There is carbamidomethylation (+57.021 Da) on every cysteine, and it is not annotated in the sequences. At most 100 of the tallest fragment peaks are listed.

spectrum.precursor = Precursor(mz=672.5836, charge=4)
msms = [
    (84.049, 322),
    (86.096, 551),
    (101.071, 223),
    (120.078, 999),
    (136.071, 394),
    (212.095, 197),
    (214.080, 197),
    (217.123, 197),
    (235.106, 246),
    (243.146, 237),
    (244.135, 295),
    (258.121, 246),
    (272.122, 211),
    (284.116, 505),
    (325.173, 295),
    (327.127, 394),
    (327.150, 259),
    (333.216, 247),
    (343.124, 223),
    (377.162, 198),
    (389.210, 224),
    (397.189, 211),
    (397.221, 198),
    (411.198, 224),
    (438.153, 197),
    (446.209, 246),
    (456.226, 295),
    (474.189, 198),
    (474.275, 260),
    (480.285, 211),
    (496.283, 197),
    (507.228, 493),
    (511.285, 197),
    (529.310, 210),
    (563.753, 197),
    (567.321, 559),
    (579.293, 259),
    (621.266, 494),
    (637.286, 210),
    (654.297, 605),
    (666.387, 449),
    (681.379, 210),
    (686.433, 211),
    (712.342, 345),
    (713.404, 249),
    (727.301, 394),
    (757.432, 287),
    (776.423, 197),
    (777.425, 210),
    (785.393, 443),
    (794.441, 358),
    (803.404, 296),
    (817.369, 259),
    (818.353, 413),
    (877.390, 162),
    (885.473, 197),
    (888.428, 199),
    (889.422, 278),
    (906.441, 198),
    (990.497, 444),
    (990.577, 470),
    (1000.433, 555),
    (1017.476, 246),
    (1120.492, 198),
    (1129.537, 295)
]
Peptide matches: {"SGSLEFSIAGQPNDFFPVQVSFVSK": 0.90}
PTMs: none | Molecular formula: C124H183N29O38 | Share of listed intensity explained: 36% | Bond coverage: 7 of 24 | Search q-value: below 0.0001 | Organism: Homo sapiens | Neutral mass: 2686.305 Da
What each peak is: 86.096 [imm L/I] | 101.071 [imm Q] | 120.078 [imm F] | 214.080 [b3-18] | 217.123 [y2-17] | 333.216 [y3] | 389.210 [y7-17^2+] | 397.189 [internal GQPN] | 480.285 [y4] | 507.228 [internal DFFP] | 567.321 [y5] | 621.266 [internal PNDFF] | 666.387 [y6] | 776.423 [y7-18] | 777.425 [y7-17] | 794.441 [y7] | 803.404 [b8-18] | 990.497 [y18^2+] | 990.577 [y9]

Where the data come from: The sample was obtained from Homo sapiens. Shotgun proteome profiling of a human induced pluripotent stem cell line using a long monolithic silica C18 column without prefractionation. Replicate injections were measured to build a protein database; no experimental comparison is designed. Sample details: material: induced pluripotent stem cells; strain: 32R1-P32. Protease used: trypsin. What were the spectra measured on? TripleTOF 5600.